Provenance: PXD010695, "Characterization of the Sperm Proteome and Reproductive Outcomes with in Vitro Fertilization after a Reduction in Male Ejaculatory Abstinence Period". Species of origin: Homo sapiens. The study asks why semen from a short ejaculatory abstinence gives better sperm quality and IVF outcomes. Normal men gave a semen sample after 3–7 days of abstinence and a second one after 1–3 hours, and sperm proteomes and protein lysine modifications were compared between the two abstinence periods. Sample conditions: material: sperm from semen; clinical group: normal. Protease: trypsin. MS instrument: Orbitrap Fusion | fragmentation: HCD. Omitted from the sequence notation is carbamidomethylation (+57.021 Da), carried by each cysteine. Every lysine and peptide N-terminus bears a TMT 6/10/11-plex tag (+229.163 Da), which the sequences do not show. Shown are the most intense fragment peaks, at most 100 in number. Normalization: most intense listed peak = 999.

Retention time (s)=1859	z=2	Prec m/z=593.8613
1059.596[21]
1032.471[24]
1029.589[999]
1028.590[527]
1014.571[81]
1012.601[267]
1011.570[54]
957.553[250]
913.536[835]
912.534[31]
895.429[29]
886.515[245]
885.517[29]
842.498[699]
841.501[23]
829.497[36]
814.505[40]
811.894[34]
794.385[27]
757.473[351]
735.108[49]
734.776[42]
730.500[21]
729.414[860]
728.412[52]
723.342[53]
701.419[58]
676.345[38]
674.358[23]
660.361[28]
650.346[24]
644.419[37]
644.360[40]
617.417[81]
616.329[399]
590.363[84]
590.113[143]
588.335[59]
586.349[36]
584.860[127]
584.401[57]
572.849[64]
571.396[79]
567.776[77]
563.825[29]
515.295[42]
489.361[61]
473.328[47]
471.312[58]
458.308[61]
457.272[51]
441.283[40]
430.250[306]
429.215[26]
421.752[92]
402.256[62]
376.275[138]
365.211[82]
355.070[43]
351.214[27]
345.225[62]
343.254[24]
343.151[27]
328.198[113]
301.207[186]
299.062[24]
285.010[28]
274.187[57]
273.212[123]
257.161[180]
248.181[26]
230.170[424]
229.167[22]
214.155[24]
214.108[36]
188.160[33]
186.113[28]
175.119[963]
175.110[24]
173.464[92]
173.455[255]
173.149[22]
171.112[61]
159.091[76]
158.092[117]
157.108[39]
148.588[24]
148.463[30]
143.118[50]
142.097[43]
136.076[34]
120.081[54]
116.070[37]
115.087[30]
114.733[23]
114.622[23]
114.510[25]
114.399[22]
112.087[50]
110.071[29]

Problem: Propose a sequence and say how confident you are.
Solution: AEWLLAVR, probability 99%

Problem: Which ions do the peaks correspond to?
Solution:
- 175.119: y1
- 729.414: b4
- 913.536: b6
- 842.498: b5
- 230.170: cleaved tag
- 616.329: b3
- 757.473: y6
- 430.250: b2
- 1012.601: b7
- 886.515: y7
- 301.207: b1
- 257.161: y2-NH3
- 584.860: precursor-H2O^2
- 273.212: a1
- 158.092: y1-NH3
- 328.198: y3-NH3
- 571.396: y5
- 159.091: W immonium
- 402.256: a2
- 345.225: y3
- 171.112: int AV
- 458.308: y4
- 588.335: a3
- 701.419: a4
- 274.187: y2
- 112.087: R-NH3 immonium
- 143.118: int AV-CO
- 441.283: y4-NH3
- 814.505: a5
- 157.108: y1-H2O
- 429.215: int EWL

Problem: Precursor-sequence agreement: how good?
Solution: Expected m/z 593.8609; deviation +0.6 ppm.